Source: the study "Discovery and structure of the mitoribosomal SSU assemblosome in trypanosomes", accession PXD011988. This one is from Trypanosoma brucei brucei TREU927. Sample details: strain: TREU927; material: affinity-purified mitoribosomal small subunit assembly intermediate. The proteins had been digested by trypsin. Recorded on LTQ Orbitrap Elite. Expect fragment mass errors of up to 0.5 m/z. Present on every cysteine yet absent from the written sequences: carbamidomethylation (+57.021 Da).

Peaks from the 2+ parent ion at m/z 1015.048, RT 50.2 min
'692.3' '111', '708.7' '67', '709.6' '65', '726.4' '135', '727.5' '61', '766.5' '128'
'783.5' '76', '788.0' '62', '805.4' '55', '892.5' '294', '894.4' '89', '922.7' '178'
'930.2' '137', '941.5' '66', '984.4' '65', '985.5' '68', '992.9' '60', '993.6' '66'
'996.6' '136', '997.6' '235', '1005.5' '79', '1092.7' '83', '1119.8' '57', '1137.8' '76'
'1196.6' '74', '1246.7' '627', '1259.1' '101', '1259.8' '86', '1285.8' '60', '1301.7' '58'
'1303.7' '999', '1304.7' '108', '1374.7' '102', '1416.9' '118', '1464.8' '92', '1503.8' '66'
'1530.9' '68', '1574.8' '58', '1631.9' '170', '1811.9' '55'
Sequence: AVAGVTNLGPGSISLSETSIR
Probability: 99%
Calculated mass: 2028.0851 Da; Share of listed intensity explained: 71%; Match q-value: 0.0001
Fragment assignments: 1303.7 [y13+], 1246.7 [y12+], 892.5 [y8+], 1631.9 [y16+], 930.2 [y19++], 996.6 [a12+], 726.4 [b8+], 766.5 [b9-NH3+], 1416.9 [y14+], 692.3 [y6+], 1304.7 [y13+ isotope], 894.4 [y18++], 1092.7 [y10+], 1005.5 [y9+], 783.5 [b9+], 1137.8 [b13+], 1196.6 [a14+], 1530.9 [y15+], 727.5 [b8+ isotope], 1285.8 [y13-H2O+], 1119.8 [b13-H2O+], 805.4 [y7+]